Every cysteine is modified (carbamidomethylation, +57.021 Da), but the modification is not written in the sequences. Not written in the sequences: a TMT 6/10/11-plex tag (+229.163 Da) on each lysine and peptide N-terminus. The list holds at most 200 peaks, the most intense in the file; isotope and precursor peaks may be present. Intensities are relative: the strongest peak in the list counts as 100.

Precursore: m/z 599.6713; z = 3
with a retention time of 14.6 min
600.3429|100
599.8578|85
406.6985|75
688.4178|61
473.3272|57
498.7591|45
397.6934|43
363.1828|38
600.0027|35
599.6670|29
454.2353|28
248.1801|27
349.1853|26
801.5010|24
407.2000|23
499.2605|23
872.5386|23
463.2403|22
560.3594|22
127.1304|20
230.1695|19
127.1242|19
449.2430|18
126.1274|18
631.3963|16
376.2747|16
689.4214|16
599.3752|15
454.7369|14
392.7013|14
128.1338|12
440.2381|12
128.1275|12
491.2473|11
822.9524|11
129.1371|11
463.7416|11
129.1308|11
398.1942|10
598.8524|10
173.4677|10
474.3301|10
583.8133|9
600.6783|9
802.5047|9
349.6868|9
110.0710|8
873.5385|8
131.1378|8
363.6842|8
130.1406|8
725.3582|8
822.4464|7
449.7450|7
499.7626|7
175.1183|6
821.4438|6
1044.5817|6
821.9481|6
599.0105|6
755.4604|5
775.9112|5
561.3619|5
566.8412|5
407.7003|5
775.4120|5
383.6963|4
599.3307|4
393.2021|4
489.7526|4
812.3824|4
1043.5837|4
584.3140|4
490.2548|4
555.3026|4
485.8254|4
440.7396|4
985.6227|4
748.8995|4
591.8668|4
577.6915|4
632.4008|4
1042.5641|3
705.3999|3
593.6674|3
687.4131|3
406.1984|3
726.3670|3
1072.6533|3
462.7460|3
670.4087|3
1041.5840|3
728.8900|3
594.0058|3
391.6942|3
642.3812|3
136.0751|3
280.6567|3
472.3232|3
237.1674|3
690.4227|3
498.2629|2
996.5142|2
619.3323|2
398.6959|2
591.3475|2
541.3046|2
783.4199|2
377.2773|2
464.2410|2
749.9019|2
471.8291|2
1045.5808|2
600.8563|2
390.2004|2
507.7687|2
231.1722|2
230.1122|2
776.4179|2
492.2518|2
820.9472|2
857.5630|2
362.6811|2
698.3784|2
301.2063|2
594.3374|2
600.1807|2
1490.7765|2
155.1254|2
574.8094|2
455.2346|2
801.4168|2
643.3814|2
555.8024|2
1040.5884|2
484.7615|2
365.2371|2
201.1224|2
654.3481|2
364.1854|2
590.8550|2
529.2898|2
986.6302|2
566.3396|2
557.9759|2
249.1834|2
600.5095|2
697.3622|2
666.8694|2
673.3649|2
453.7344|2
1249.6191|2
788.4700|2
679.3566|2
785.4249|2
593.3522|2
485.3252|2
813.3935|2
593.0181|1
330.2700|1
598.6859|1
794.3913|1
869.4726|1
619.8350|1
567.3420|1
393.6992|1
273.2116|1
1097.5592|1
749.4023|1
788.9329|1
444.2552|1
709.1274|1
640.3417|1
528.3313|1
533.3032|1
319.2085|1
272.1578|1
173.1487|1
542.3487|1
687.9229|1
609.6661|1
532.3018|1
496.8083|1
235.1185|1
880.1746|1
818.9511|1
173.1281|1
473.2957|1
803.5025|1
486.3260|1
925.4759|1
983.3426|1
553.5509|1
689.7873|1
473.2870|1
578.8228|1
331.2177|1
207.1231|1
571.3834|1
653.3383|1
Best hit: CTPHSIALGASPK
Assignment confidence: 0.99
Other possibilities: none
Chemical formula: C73[13C]8H135N19[15N]2O22S; Calculated mass: 1796.0020 Da; Error: -5.5 ppm; Share of listed intensity explained: 57%; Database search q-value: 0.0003; Source protein: Acetyl-CoA hydrolase (CTHT_0015140, G0S1X1); Residues the ladder does not order: P3-H4
Peak annotations:
110.0710,immonium H
126.1274,reporter
127.1242,reporter
127.1304,reporter
128.1275,reporter
128.1338,reporter
129.1308,reporter
129.1371,reporter
130.1406,reporter
131.1378,reporter
173.1281,internal SI-CO
201.1224,internal SI
207.1231,internal PH-CO
230.1695,whole tag
231.1722,whole tag isotope
235.1185,internal PH
237.1674,y2 2+
272.1578,internal SIA
363.1828,b4 2+
363.6842,b4 2+ isotope
364.1854,b4 2+ 2nd isotope
376.2747,y1
377.2773,y1 isotope
390.2004,b1
397.6934,b5-H2O 2+
398.1942,b5-H2O 2+ isotope
398.6959,b5-H2O 2+ 2nd isotope
406.6985,b5 2+
407.2000,b5 2+ isotope
407.7003,b5 2+ 2nd isotope
454.2353,b6-H2O 2+
454.7369,b6-H2O 2+ isotope
455.2346,b6-H2O 2+ 2nd isotope
463.2403,b6 2+
463.7416,b6 2+ isotope
464.2410,b6 2+ 2nd isotope
473.3272,y2
474.3301,y2 isotope
489.7526,b7-H2O 2+
490.2548,b7-H2O 2+ isotope
491.2473,b2
492.2518,b2 isotope
498.7591,b7 2+
499.2605,b7 2+ isotope
499.7626,b7 2+ 2nd isotope
542.3487,y3-H2O
555.3026,b8 2+
555.8024,b8 2+ isotope
560.3594,y3
561.3619,y3 isotope
574.8094,b9-H2O 2+
583.8133,b9 2+
584.3140,b9 2+ isotope
593.6674,parent-H2O 3+
594.0058,parent-H2O 3+ isotope
594.3374,parent-H2O 3+ 2nd isotope
619.3323,b10 2+
619.8350,b10 2+ isotope
631.3963,y4
632.4008,y4 isotope
670.4087,y5-H2O
688.4178,y5
689.4214,y5 isotope
690.4227,y5 2nd isotope
697.3622,a4
725.3582,b4
726.3670,b4 isotope
801.5010,y6
802.5047,y6 isotope
803.5025,y6 2nd isotope
812.3824,b5
872.5386,y7
873.5385,y7 isotope
925.4759,b6
985.6227,y8
986.6302,y8 isotope
996.5142,b7
1072.6533,y9

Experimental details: Material from Thermochaetoides thermophila was analysed. Recorded for this sample: strain: CGMCC 3.17990; material: mycelium; medium: CCM medium; time: 3 days growth; temperature: 30, 50 and 55 °C mixed in one TMT set; fraction: 18. Digestion: trypsin. The instrument in this experiment was Q Exactive Plus; ions were fragmented by HCD.